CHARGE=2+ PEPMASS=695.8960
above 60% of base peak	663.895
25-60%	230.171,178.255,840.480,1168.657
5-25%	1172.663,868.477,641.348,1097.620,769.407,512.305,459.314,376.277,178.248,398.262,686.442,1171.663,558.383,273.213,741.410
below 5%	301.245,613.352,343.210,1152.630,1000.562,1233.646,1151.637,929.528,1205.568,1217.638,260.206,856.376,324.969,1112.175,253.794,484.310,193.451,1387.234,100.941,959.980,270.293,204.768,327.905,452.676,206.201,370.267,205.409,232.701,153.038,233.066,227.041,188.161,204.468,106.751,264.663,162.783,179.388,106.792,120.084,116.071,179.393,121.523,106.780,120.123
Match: [TMT6plex]-PANEQVM[Oxidation]K[TMT6plex] - 0.85
Share of listed intensity explained: 57%
Cleavages seen: 6 of 7
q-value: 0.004
From protein: Large ribosomal subunit protein bL20 (rplT, B8FZK2)
Residues: 34-41
Species: Desulfitobacterium hafniense
Stretches of unproven order: P1-A2
Assigned peaks: {"intact tag": 230.171, "a2": 370.267, "y1": 376.277, "b2": 398.262, "y2-CH4SO": 459.314, "a3": 484.310, "b3": 512.305, "y3-CH4SO": 558.383, "a4": 613.352, "b4": 641.348, "p-CH4SO^2": 663.895, "y4-CH4SO": 686.442, "a5": 741.410, "b5": 769.407, "a6": 840.480, "b6": 868.477, "y6-CH4SO": 929.528, "y7-CH4SO": 1000.562}

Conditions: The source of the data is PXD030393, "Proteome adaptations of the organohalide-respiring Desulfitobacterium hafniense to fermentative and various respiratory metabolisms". Sample: Desulfitobacterium hafniense DCB-2. The sample: strain: DCB-2; material: cells; extract: OFF-Gel peptide fraction; fraction: 03. Protease: trypsin. For these measurements the instrument was Orbitrap Fusion Lumos and fragmentation was done by HCD.